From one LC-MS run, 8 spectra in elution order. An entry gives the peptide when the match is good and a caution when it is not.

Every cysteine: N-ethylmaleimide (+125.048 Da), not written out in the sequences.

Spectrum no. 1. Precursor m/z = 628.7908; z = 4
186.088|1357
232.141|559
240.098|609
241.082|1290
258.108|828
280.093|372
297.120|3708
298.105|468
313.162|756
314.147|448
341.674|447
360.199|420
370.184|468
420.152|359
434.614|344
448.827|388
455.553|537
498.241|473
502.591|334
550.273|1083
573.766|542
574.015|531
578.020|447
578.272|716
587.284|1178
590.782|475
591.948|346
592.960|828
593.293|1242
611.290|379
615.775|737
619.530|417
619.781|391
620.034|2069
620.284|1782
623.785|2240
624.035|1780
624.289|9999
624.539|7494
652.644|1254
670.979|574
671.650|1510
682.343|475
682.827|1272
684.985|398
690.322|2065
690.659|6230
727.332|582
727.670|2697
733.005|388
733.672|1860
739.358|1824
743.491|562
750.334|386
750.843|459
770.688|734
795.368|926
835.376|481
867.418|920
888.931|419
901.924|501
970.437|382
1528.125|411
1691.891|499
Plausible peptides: unassigned
Precursor neutral mass: 2511.134 Da

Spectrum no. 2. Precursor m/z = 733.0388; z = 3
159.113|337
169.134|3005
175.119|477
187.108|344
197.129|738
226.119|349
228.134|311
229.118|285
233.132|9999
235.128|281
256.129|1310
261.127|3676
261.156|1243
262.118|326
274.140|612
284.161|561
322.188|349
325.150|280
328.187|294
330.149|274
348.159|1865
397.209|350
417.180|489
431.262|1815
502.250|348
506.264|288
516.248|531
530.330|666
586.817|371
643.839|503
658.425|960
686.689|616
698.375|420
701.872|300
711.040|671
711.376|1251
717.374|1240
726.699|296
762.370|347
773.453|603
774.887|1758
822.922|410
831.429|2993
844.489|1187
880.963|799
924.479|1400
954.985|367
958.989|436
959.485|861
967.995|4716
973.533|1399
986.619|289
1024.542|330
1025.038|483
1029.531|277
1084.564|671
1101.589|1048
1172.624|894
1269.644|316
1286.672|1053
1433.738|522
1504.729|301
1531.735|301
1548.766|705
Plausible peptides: {"M(ox)ISSVLDFNAQEADKVGLNK picked at isotope +2": "99%"}
Mods: oxidation on M1
Protein match: Golgi microtubule-associated protein, isoform D (Gmap, A0A4D6K5M0)
Precursor neutral mass: 2196.095 Da (M+2 peak)
Assigned peaks: 159.11 internal SV-28, 187.11 internal SV, 197.13 b2-64, 228.13 internal LN, 229.12 internal LD, 233.13 a2, 256.13 internal SSV-18, 261.13 b2, 261.16 y2, 262.12 internal FN, 274.14 internal SSV, 284.16 b3-64, 328.19 internal VLD, 330.15 b3-18, 348.16 b3, 417.18 b4-18, 431.26 y4, 516.25 b5-18, 530.33 y5, 586.82 y11^2, 643.84 y12^2, 658.43 y6, 698.38 b7-64, 711.04 precursor-64^3, 711.38 precursor-64^3 isotope, 717.37 y13^2, 726.70 precursor-17^3, 762.37 b7, 773.45 y7, 774.89 y14^2, 822.92 y15-17^2, 831.43 y15^2, 844.49 y8, 880.96 y16^2, 924.48 y17^2, 959.49 b9-64, 973.53 y9, 1024.54 y19^2, 1025.04 y19^2 isotope, 1084.56 y10-17, 1101.59 y10, 1172.62 y11, 1269.64 y12-17, 1286.67 y12, 1433.74 y13, 1531.74 y14-17, 1548.77 y14

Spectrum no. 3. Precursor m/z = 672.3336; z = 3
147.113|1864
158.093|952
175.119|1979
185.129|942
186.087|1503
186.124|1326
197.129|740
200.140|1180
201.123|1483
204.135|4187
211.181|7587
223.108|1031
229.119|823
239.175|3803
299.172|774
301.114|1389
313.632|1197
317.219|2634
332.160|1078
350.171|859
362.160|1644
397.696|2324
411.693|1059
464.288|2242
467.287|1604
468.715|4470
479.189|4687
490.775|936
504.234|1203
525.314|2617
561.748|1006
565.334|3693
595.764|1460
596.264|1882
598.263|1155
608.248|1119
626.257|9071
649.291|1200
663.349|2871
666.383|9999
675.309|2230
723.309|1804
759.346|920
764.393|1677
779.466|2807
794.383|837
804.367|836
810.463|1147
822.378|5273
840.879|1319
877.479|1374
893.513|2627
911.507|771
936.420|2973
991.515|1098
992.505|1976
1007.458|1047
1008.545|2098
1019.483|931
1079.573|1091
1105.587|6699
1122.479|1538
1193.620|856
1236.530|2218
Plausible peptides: {"(+26)-EGEHFPVNADNLTTFLGK": "65%", "anything else": "35%"}
Precursor neutral mass: 2013.979 Da
Assigned peaks: 147.11 y1, 158.09 internal NA-28, 186.09 internal NA, 186.12 y2-18, 197.13 internal PV, 204.14 y2, 301.11 internal NAD, 313.63 b5^2, 317.22 y3, 332.16 internal TTF-18, 350.17 internal TTF, 362.16 b6^2, 411.69 b7^2, 464.29 y4, 468.72 b8^2, 479.19 b4, 504.23 b9^2, 561.75 b10^2, 565.33 y5, 598.26 a5, 608.25 b5-18, 626.26 b5, 666.38 y6, 675.31 b12^2, 723.31 b6, 779.47 y7, 794.38 a7, 804.37 b7-18, 822.38 b7, 840.88 b15-18^2, 893.51 y8, 936.42 b8, 991.52 y9-17, 1007.46 b9, 1008.55 y9, 1079.57 y10, 1122.48 b10, 1193.62 y11, 1236.53 b11

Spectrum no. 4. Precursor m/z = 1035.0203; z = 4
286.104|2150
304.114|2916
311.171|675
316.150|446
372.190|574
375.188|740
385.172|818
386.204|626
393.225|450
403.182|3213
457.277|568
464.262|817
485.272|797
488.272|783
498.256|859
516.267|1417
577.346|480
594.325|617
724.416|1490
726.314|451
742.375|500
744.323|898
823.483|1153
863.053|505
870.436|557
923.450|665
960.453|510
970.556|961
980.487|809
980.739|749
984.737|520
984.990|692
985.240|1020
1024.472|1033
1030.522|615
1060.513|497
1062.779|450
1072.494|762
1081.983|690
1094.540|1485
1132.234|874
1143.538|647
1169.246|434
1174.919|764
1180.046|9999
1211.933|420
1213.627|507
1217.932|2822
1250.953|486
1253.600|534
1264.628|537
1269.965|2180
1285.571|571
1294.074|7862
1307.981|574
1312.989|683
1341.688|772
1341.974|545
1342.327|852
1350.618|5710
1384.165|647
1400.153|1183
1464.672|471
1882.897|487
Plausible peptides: {"ISQGVEQLSTQVVGPEKEESKPEEADQNEFVFIAFAR picked at isotope +1": "90%"}
Mods: none
Precursor neutral mass: 4136.052 Da (M+1 peak)
Assigned peaks: 311.17 b3-18, 372.19 internal SQGV, 386.20 b4, 393.23 y3, 457.28 a5, 464.26 y4, 485.27 b5, 577.35 y5, 724.42 y6, 742.38 b7, 823.48 y7, 870.44 b24^3, 970.56 y8, 984.74 y35^4, 984.99 y35^4 isotope, 985.24 y35^4 2nd isotope, 1094.54 y29^3, 1132.23 y30^3, 1174.92 y31^3, 1213.63 y10, 1217.93 y32^3, 1250.95 y33^3, 1269.97 y34^3, 1341.69 y11, 1384.17 y24^2, 1882.90 y16

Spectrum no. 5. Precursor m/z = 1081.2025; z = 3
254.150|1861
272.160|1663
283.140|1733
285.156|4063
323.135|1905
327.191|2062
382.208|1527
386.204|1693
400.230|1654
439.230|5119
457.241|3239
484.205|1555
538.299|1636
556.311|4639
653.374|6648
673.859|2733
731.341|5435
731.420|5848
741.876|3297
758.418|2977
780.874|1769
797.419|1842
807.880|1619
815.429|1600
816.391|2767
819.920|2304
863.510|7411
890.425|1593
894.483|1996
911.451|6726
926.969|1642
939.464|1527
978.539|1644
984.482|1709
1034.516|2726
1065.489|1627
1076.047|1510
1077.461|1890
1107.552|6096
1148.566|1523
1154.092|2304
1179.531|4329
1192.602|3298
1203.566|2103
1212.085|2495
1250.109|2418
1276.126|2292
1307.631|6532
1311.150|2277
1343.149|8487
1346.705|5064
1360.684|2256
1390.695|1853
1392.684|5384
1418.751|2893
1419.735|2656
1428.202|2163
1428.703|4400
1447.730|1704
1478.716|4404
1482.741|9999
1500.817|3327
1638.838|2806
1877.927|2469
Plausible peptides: {"GQVTAVADDGIFVDVDGVPESM(ox)KYPFVNVR picked at isotope +1": "90%"}
Mods: oxidation on M22
Protein match: Fragile X messenger ribonucleoprotein 1 homolog (Fmr1, Q9NFU0)
Precursor neutral mass: 3240.586 Da (M+1 peak)
Assigned peaks: 254.15 internal GVP, 272.16 internal VTA, 285.16 b3, 386.20 b4, 439.23 b5-18, 457.24 b5, 538.30 b6-18, 556.31 b6, 731.42 y6, 741.88 y12^2, 819.92 y14^2, 894.48 y7, 926.97 y16^2, 984.48 y17^2, 1107.55 y19^2, 1192.60 y21^2, 1250.11 y22^2, 1307.63 y23^2, 1311.15 y24-64^2, 1343.15 y24^2, 1360.68 y25-64^2, 1392.68 y25^2, 1418.75 y12-64, 1428.20 y26^2, 1428.70 y26^2 isotope, 1478.72 y27^2, 1482.74 y12, 1638.84 y14

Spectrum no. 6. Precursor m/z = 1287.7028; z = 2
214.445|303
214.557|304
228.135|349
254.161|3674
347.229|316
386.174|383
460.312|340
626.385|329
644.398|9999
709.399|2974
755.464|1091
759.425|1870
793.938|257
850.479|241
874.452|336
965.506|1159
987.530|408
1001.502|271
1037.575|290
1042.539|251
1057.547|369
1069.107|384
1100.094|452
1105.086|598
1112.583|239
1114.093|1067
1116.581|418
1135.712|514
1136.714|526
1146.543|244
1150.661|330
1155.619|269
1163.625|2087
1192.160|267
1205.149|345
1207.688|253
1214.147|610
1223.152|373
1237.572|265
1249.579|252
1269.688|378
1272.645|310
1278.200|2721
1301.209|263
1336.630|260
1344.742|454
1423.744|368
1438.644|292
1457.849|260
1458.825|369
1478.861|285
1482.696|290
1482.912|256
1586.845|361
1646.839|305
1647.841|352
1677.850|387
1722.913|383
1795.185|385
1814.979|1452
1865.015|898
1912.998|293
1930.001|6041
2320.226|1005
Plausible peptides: {"RPGAVLDAGSLLGHLELDDPSLVTK picked at isotope +1": "99%"}
Mods: none
Protein match: Acetyl-CoA carboxylase, isoform A (Acc, A1Z784)
Precursor neutral mass: 2573.391 Da (M+1 peak)
Assigned peaks: 228.14 internal GAV, 254.16 b2, 347.23 y3, 460.31 y4, 626.39 y6-18, 644.40 y6, 709.40 b7, 759.43 y7, 793.94 b16^2, 850.48 b17^2, 874.45 y8, 965.51 b19^2, 987.53 y9, 1037.58 b11, 1057.55 b21^2, 1105.09 b22-18^2, 1114.09 b22^2, 1116.58 y10, 1150.66 b12, 1163.63 b23^2, 1205.15 b24-18^2, 1207.69 b13, 1214.15 b24^2, 1278.20 precursor-18^2, 1344.74 b14, 1423.74 y13, 1814.98 b18, 1865.02 y18, 1930.00 b19, 2320.23 y23

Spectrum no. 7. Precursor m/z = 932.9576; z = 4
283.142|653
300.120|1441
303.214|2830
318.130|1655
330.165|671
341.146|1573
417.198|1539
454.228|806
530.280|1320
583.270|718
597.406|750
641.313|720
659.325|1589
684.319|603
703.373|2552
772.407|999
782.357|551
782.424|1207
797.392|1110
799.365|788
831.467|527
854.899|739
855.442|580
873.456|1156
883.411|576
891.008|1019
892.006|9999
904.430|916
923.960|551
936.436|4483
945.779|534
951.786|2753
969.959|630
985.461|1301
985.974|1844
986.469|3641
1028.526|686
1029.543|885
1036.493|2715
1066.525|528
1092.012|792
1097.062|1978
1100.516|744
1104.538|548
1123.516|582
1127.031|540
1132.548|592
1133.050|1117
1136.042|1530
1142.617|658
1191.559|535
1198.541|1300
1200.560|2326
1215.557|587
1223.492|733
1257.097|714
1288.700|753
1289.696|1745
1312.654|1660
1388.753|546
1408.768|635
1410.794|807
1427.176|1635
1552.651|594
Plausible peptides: {"STEVLELTPDQIEAQTVYDNAMDM(ox)LAKPSTDKR picked at isotope +3": "50%", "STEVLELTPDQIEAQTVYDNAM(ox)DMLAKPSTDKR picked at isotope +3": "45%"}
Same sequence; the site is what is uncertain.
Protein match: HMG-coA reductase degradation 3, isoform A (Hrd3, Q9V415)
Precursor neutral mass: 3727.801 Da (M+3 peak)
Assigned peaks, taking the likeliest candidate: 300.12 b3-18, 303.21 y2, 318.13 b3, 330.17 internal TEV, 341.15 internal PDQ, 417.20 b4, 454.23 internal PDQI, 530.28 b5, 583.27 internal PDQIE, 641.31 b6-18, 659.33 b6, 703.37 y6, 772.41 b7, 797.39 y14^2, 831.47 y7, 854.90 y15^2, 855.44 b8-18, 873.46 b8, 904.43 y16-64^2, 936.44 y16^2, 951.79 y25^3, 985.46 y26^3, 985.97 y17^2, 986.47 y17^2 isotope, 1036.49 y18^2, 1092.01 y19-17^2, 1100.52 y19^2, 1127.03 y20-18^2, 1136.04 y20^2, 1191.56 y21-18^2, 1200.56 y21^2, 1257.10 y22^2, 1427.18 y25^2

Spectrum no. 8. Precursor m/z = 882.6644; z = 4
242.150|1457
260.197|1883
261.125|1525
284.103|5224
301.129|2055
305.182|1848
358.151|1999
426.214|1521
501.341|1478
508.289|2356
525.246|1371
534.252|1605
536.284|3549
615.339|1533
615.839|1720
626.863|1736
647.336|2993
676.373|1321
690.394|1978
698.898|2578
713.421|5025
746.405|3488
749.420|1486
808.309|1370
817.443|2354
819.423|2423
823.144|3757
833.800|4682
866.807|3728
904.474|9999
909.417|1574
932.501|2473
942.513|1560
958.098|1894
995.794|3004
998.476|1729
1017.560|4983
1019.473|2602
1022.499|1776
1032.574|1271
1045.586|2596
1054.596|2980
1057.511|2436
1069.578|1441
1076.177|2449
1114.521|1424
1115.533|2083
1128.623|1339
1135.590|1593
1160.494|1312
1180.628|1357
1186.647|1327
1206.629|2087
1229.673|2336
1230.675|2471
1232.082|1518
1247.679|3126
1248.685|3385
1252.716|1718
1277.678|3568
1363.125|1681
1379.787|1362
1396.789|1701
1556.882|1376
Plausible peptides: {"WNGLAIM(ox)FDSFDNDNKHNNPYISAVLNDGTK picked at isotope +1": "99%"}
Mods: oxidation on M7
Protein match: Ergic53, isoform A (ergic53, Q9V3A8)
Precursor neutral mass: 3526.628 Da (M+1 peak)
Assigned peaks: 242.15 internal GLA, 284.10 b2-17, 301.13 b2, 305.18 y3, 358.15 b3, 525.25 b5-17, 534.25 y5, 647.34 y6, 746.41 y7, 817.44 y8, 904.47 y9, 958.10 y25^3, 995.79 y26^3, 998.48 b26^3, 1017.56 y10, 1019.47 y27^3, 1057.51 y19^2, 1076.18 y29^3, 1180.63 y11, 1232.08 y22^2, 1277.68 y12, 1363.13 y24^2

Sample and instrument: Organism: Drosophila melanogaster. Conditions of this sample: strain: S2R+; material: cells; genotype: control knockdown (lacZ dsRNA). The protein sample was treated with trypsin for digestion. Which instrument and fragmentation? Q Exactive Plus and HCD.